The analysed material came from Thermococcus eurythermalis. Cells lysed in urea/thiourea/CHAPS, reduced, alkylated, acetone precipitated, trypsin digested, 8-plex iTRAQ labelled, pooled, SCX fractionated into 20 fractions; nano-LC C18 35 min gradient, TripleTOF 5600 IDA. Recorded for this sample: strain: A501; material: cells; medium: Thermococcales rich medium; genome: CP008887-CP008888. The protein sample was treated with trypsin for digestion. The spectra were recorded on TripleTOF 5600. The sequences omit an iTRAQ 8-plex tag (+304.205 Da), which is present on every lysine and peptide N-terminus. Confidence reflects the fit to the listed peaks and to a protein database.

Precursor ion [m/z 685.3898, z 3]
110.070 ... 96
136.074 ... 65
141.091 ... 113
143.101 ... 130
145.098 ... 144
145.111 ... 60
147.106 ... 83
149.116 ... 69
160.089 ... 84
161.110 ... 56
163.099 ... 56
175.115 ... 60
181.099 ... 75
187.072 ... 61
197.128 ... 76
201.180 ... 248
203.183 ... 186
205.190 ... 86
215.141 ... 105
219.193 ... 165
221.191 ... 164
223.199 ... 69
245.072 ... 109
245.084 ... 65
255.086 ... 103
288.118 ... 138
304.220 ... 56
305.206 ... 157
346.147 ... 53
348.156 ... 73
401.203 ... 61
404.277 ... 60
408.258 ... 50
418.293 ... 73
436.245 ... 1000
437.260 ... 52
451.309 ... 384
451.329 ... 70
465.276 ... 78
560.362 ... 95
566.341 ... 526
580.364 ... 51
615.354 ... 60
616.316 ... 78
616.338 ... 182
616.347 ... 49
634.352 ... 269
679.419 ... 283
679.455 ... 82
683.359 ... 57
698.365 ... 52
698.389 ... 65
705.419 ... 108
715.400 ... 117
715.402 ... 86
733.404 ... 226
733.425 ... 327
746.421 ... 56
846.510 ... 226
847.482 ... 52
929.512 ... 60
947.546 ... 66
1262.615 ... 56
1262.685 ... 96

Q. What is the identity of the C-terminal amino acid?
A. Lysine, written K.

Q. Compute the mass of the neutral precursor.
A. The m/z less the proton mass (1.00728), all multiplied by 3, is 2053.148 Da.

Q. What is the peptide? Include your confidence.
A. MPTVLTADELIDK [0.99]

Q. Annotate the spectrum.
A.
436.25 → b1+
566.34 → y2+
733.43 → b4+
679.42 → y3+
634.35 → b3+
846.51 → b5+
288.12 → internal-TAD
705.42 → a4+
1262.69 → b9+
715.40 → b4-H2O+
947.55 → b6+
401.20 → internal-LTAD
408.26 → a1+
616.35 → b3-H2O+

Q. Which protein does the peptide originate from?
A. OBG-type G domain-containing protein (TEU_07670, A0A097QUR4), residues 8 to 20.